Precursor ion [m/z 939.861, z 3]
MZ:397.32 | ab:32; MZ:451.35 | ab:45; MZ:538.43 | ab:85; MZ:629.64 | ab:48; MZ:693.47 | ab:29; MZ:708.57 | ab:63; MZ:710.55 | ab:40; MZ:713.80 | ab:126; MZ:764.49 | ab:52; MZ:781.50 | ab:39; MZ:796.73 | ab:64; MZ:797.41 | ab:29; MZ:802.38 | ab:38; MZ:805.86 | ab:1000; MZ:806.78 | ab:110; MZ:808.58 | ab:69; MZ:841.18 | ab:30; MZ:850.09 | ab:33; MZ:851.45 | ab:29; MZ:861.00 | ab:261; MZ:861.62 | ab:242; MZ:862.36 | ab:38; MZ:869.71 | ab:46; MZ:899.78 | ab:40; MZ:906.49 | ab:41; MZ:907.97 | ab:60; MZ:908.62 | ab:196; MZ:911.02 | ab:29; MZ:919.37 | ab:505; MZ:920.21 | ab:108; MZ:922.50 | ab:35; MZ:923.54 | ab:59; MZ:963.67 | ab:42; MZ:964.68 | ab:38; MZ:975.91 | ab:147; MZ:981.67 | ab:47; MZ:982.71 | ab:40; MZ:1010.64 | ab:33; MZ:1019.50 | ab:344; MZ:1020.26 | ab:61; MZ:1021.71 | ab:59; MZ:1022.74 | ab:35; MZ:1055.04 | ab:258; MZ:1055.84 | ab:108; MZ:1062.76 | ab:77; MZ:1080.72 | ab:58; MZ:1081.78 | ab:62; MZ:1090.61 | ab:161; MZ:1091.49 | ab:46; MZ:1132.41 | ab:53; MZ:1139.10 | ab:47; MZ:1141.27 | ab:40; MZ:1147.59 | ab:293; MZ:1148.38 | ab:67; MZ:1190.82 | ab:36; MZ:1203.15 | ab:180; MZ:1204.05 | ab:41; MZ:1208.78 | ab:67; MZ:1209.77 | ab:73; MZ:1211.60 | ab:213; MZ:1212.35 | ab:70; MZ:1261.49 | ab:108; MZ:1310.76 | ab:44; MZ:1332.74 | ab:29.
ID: TPVVQNAASIVQPSPAHVGQQGLSK(tmtpro) - 99%
PTMs: a TMTpro tag on K25
Elemental formula: C117[13C]7H206N34[15N]2O38
Calculated monoisotopic mass: 2816.5469 Da
Share of listed intensity explained: 54%
Bonds covered: 13 of 24
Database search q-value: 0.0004
Organism: Homo sapiens
Neutral mass: 2816.561 Da
Marked peaks: y1 451.35, y2 538.43, y4 708.57, y7 1021.71, y11^2+ 713.80, y13^2+ 805.86, y14^2+ 869.71, y15^2+ 919.37, y16^2+ 975.91, y17^2+ 1019.50, y18^2+ 1055.04, y20^2+ 1147.59, y21^2+ 1211.60, b4 397.32, b7 710.55, b8 781.50, b10 981.67, b11 1080.72, b12 1208.78, b8-NH3 764.49, b9-NH3 851.45, y7 isotope 1022.74

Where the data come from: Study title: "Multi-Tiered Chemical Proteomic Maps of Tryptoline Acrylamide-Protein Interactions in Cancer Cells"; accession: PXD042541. Species sampled: Homo sapiens. Sample conditions: strain: Ramos; material: cells. Digestion protease: trypsin. Acquired with CID fragmentation. Fragment tolerance: 0.5 m/z.